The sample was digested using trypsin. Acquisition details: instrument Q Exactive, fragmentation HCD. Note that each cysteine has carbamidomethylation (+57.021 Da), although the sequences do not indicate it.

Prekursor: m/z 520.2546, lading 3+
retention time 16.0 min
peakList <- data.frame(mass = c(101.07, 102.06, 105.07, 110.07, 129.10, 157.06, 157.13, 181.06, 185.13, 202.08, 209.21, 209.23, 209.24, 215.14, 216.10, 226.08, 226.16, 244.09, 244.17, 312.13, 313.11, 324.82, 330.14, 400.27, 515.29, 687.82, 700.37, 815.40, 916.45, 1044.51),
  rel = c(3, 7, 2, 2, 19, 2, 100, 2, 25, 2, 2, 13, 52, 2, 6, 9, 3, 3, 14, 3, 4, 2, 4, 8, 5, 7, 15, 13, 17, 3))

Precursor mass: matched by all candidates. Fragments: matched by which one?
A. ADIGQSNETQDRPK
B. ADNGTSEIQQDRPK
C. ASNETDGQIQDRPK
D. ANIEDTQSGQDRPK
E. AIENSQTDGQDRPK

E, i.e. AIENSQTDGQDRPK. The b and y ions that match come to 3 for A, 3 for B, 3 for C, 4 for D and 9 for E.

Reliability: confident, 99%
Fragment assignments: 101.07 (imm(Q)), 102.06 (imm(E)), 129.10 (y1-H2O), 157.13 (a2), 185.13 (b2), 202.08 (internal NS), 216.10 (internal SQ), 226.08 (internal EN-H2O), 226.16 (y2-H2O), 244.09 (internal EN), 244.17 (y2), 312.13 (internal NSQ-H2O), 330.14 (internal NSQ), 400.27 (y3), 515.29 (y4), 687.82 (y12++), 700.37 (y6), 815.40 (y7), 916.45 (y8), 1044.51 (y9)